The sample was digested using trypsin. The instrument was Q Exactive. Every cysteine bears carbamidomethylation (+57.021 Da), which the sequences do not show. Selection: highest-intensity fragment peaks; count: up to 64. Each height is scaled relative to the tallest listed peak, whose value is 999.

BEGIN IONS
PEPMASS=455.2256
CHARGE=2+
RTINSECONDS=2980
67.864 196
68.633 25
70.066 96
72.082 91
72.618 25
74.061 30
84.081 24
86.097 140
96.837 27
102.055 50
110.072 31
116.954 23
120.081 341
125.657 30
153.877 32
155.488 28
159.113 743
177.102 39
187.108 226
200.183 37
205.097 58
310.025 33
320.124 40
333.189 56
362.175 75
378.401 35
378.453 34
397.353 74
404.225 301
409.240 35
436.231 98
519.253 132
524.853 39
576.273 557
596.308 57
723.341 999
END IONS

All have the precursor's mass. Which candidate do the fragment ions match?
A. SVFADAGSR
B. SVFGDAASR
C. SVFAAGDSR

B, sequence SVFGDAASR. Ion matches (b and y): 4 for A, 7 for B and 4 for C.

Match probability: 99%
Assignments:
mz,ion
72.08,imm(V)
120.08,imm(F)
159.11,a2
177.10,int FG-CO
187.11,b2
205.10,int FG
320.12,int FGD
333.19,y3
362.18,y7++
404.23,y4
519.25,y5
576.27,y6
723.34,y7